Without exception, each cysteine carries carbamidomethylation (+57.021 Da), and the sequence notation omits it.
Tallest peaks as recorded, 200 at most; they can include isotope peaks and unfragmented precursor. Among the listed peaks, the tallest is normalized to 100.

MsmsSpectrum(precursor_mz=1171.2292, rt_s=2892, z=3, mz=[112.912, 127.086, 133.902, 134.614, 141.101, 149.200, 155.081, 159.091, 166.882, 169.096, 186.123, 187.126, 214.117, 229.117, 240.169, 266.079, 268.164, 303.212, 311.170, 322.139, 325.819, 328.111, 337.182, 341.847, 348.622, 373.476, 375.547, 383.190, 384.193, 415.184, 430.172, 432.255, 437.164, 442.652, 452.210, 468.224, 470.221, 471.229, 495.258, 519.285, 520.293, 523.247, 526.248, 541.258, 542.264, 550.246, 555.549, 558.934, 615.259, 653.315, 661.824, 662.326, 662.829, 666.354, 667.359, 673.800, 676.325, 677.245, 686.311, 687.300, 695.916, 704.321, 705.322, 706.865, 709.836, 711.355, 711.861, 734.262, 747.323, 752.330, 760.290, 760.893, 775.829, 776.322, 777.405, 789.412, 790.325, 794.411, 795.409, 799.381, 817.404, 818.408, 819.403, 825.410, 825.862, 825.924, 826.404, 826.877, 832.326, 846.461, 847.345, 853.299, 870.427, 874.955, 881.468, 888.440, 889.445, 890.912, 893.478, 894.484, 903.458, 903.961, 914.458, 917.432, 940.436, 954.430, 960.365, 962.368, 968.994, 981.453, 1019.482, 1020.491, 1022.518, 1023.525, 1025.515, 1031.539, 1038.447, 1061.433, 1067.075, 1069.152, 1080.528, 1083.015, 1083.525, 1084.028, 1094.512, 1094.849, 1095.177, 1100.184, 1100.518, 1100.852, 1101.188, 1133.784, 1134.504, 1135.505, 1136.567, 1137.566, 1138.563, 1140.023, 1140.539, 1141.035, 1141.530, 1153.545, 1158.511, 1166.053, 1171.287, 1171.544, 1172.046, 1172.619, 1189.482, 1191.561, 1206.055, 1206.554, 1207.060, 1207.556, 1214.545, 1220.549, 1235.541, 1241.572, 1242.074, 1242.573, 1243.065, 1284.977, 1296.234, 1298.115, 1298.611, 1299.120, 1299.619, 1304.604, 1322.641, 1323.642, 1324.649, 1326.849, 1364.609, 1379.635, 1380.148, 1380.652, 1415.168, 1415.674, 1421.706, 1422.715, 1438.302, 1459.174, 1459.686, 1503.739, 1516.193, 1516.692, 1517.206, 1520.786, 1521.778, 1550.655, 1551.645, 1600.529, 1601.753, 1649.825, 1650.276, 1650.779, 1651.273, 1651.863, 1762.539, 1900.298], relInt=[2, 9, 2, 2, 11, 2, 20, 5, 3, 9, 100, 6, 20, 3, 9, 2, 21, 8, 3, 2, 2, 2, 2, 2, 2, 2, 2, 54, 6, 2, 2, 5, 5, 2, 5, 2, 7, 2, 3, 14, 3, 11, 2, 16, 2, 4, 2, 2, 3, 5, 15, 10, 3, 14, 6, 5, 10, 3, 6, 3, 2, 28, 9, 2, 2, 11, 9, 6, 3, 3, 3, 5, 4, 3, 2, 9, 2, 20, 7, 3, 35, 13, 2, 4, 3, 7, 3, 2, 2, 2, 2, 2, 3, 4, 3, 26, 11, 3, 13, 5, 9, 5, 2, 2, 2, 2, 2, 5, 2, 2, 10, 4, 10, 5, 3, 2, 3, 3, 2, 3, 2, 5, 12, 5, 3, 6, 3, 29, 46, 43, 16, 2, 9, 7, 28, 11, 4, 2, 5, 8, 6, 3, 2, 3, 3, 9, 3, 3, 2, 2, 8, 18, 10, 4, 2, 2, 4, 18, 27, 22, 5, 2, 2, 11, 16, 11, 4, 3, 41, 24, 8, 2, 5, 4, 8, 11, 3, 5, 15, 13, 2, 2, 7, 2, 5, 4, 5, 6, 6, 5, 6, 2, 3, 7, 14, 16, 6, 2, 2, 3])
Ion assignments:
- y_2, 303.212
- y_3, 432.255
- y_4, 519.285
- y_5, 666.354
- y_6, 794.411
- y_7, 893.478
- y_8, 1022.518
- y_9, 1136.567
- y_10, 1322.641
- y_10++, 661.824
- y_11, 1421.706
- y_11++, 711.355
- y_12, 1520.786
- y_12++, 760.893
- y_13, 1649.825
- y_13++, 825.410
- y_14++, 874.955
- y_15++, 903.458
- y_18++, 1083.015
- y_19++, 1140.539
- y_20++, 1206.055
- y_21++, 1241.572
- y_22++, 1298.115
- y_23++, 1379.635
- y_24++, 1415.168
- y_26++, 1516.193
- y_29+++, 1100.184
- b_2, 214.117
- b_3, 311.170
- b_9, 917.432
- y_10-NH3++, 653.315
- y_12-NH3, 1503.739
- a_2, 186.123
- int PG-CO, 127.086
- int PG, 155.081
- int ID, 229.117
- int PGI, 268.164
- int SAY, 322.139
- int PGID, 383.190
- int WNE, 430.172
- int DSAY, 437.164
- int PGIDS, 470.221
- int PGIDSA, 541.258
- immonium W, 159.091
- a_2 13C, 187.126
- int PGID 13C, 384.193
- int PGIDS 13C, 471.229
- y_4 13C, 520.293
- int PGIDSA 13C, 542.264
- y_10++ 13C, 662.326
- y_10++ 13C2, 662.829
- y_5 13C, 667.359
- y_11++ 13C, 711.861
- y_6 13C, 795.409
- y_7 13C, 894.484
- y_15++ 13C, 903.961
- y_8 13C, 1023.525
- y_29+++ 13C, 1100.518
- y_29+++ 13C2, 1100.852
- y_29+++ 13C3, 1101.188
- y_9 13C, 1137.566
- y_9 13C2, 1138.563
- y_19++ 13C, 1141.035
- y_19++ 13C2, 1141.530
- y_20++ 13C, 1206.554
- y_20++ 13C2, 1207.060
- y_20++ 13C3, 1207.556
- y_21++ 13C, 1242.074
- y_21++ 13C2, 1242.573
- y_21++ 13C3, 1243.065
- y_22++ 13C, 1298.611
- y_22++ 13C2, 1299.120
- y_22++ 13C3, 1299.619
- y_10 13C, 1323.642
- y_10 13C2, 1324.649
- y_23++ 13C, 1380.148
- y_23++ 13C2, 1380.652
- y_24++ 13C, 1415.674
- y_11 13C, 1422.715
- y_26++ 13C, 1516.692
- y_26++ 13C2, 1517.206
- y_12 13C, 1521.778
Peptide: NVPGIDSAYLAMDTEEGVEVVWNEVQFSERK
Probability: 0.99
Also possible: none in contention
PTMs: none; Explained intensity: 65%; Bond coverage: 24 of 30

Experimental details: The sample comes from Homo sapiens. Sample conditions: clinical group: histologically normal; time: fetal; material: ovary; extract: basic reversed-phase peptide fractionation; method: basic reversed-phase fractionation, LTQ Orbitrap Velos; fraction: 25. Enzyme used for proteolysis: trypsin. The fragments were produced by HCD.